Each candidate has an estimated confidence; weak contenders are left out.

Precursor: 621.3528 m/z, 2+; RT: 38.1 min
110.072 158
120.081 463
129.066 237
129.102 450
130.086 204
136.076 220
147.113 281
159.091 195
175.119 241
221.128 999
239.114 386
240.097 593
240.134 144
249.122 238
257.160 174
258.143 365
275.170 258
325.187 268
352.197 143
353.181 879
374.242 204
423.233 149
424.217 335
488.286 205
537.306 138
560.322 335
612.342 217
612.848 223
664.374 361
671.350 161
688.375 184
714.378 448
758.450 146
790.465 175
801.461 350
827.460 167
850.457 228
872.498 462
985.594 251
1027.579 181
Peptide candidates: {"QQLALQWVQK": 0.99}
PTMs: none | Molecular formula: C57H92N16O15 | Precursor error: -1.4 ppm | Matched intensity: 64% | Bonds covered: 8 of 9 | Order not fixed by the main ion series: none
Fragment ions: {"y1-H2O": 129.10, "y1-NH3": 130.09, "y1": 147.11, "imm(W)": 159.09, "b2-H2O": 239.11, "b2-NH3": 240.10, "y2-H2O": 257.16, "y2-NH3": 258.14, "y2": 275.17, "b3-H2O": 352.20, "b3-NH3": 353.18, "y3": 374.24, "b4-H2O": 423.23, "b4-NH3": 424.22, "b5-NH3": 537.31, "y4": 560.32, "p-H2O²⁺": 612.34, "p-NH3²⁺": 612.85, "b6-H2O": 664.37, "y5-NH3": 671.35, "y5": 688.38, "y6": 801.46, "b7-H2O": 850.46, "y7": 872.50, "y8": 985.59}

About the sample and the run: The sample was taken from Homo sapiens. The experiment used HCD for fragmentation.